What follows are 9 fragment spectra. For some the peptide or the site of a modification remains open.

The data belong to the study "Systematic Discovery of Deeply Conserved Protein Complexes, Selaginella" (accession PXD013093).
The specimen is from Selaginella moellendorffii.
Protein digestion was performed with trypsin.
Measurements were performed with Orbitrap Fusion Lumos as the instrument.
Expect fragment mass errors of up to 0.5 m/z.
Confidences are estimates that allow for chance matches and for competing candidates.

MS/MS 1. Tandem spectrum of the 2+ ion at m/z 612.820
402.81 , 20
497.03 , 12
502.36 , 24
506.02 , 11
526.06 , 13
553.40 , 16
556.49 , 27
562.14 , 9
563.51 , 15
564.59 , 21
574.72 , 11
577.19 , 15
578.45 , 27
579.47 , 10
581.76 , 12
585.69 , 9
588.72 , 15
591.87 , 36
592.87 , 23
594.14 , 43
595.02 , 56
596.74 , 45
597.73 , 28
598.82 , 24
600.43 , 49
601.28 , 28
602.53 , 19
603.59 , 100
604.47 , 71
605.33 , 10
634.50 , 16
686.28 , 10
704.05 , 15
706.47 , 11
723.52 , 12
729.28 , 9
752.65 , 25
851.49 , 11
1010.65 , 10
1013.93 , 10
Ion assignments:
y_4	502.36
y_8	1010.65
y_8 2+	506.02
y_9 2+	556.49
b_6	723.52
b_7	851.49
precursor-H2O 2+	603.59
Interpretation: LTEEHIQAQR [0.65]

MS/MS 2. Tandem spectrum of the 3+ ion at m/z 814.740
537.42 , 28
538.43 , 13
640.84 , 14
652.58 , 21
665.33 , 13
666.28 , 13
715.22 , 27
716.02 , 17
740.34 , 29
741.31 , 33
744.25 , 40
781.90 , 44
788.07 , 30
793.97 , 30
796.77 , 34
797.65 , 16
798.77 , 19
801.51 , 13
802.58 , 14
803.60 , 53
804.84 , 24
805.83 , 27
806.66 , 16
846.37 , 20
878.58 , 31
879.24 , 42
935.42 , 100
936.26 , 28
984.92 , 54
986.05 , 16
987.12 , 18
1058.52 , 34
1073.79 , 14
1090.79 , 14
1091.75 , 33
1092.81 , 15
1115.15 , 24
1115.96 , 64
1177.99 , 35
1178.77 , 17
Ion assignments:
y_7	803.60
y_15 2+	878.58
y_16 2+	935.42
y_17 2+	984.92
y_18 2+	1058.52
y_19 2+	1115.15
y_20 3+	781.90
Interpretation: VNNM[Oxidation]VLFDQATFDKLM[Oxidation]AEVPK [0.90]

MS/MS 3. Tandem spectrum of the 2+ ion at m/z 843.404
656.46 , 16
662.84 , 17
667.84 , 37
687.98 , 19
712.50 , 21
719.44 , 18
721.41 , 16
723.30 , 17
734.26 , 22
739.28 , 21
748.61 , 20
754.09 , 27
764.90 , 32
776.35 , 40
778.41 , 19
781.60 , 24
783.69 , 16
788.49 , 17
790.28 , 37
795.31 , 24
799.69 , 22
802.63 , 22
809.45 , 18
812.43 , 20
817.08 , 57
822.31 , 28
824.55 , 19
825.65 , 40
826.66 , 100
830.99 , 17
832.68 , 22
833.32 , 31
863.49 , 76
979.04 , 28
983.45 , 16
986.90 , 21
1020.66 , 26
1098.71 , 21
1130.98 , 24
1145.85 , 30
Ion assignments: no assignments
Interpretation: no peptide assigned

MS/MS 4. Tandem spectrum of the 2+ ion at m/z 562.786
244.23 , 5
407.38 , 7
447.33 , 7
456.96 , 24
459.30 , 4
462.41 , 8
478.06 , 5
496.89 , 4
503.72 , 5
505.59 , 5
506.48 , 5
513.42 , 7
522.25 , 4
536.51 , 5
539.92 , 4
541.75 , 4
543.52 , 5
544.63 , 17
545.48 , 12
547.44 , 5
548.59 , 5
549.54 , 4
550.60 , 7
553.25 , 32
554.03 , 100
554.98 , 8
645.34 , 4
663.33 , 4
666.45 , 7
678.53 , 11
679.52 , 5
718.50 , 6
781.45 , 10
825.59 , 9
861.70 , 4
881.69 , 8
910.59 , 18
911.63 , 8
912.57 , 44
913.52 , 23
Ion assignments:
y_2	244.23
y_3	407.38
y_4	506.48
y_6	678.53
y_7	825.59
y_8	912.57
y_8 2+	456.96
y_9 2+	513.42
b_4	447.33
b_7	718.50
b_8	881.69
precursor-H2O 2+	554.03
y_6 isotope	679.52
y_8 isotope	913.52
Interpretation: VLSM[Oxidation]GDVYPK [0.90]

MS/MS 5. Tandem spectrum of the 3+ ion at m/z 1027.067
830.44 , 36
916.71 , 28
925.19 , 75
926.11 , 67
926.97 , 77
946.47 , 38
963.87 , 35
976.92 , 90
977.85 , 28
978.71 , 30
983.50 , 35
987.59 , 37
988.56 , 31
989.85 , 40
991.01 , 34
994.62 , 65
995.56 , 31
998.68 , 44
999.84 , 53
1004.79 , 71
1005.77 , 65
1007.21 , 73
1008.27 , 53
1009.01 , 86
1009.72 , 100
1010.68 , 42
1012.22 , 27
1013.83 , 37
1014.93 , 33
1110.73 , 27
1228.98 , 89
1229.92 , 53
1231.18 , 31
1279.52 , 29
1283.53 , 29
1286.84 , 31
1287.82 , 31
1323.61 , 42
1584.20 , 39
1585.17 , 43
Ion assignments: no assignments
Interpretation: no reliable match

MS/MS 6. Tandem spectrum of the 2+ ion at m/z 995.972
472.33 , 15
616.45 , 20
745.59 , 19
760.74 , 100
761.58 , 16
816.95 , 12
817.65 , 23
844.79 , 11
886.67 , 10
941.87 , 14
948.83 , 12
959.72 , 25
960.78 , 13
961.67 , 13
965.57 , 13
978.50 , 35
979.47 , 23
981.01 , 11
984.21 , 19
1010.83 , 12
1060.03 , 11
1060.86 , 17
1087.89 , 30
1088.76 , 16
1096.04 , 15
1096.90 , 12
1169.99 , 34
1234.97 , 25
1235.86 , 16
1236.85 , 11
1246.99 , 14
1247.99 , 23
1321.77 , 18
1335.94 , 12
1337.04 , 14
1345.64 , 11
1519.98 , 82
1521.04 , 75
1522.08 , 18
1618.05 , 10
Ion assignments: no assignments
Interpretation: no peptide assigned

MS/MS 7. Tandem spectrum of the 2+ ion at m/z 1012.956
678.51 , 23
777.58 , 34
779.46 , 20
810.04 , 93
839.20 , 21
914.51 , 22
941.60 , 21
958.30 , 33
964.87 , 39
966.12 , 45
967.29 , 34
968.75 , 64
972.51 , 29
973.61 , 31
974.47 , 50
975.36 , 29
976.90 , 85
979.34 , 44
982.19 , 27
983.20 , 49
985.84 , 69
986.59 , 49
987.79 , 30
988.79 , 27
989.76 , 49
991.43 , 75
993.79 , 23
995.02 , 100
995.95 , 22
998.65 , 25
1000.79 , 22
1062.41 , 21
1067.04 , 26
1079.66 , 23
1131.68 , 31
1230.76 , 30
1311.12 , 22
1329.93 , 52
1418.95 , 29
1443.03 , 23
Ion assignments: no assignments
Interpretation: no reliable match

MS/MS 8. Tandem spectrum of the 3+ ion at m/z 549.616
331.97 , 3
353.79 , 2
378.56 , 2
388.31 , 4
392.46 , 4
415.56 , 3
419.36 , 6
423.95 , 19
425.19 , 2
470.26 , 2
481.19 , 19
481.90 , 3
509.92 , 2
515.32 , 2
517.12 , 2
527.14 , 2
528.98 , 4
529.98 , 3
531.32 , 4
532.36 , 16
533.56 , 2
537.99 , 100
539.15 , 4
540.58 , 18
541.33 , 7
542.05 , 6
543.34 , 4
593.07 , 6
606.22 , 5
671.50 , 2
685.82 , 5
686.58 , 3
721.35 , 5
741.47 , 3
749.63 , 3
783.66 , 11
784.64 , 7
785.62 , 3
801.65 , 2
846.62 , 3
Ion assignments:
y_3	419.36
y_6	749.63
y_7	846.62
y_7 2+	423.95
y_9 2+	528.98
y_10 2+	593.07
b_6	801.65
b_5-NH3	671.50
b_6-H2O	783.66
Interpretation: EFWKPIPSNEPFR [0.75]

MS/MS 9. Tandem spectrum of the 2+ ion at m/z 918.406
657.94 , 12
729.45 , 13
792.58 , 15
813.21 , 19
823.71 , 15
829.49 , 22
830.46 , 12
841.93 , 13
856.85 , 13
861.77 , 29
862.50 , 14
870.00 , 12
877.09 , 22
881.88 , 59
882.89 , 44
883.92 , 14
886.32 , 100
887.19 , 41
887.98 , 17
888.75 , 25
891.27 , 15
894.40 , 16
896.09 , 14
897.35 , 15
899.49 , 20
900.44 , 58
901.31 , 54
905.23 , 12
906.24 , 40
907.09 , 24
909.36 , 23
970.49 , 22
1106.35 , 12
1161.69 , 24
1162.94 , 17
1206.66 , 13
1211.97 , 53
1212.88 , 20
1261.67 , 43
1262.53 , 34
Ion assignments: no assignments
Interpretation: none found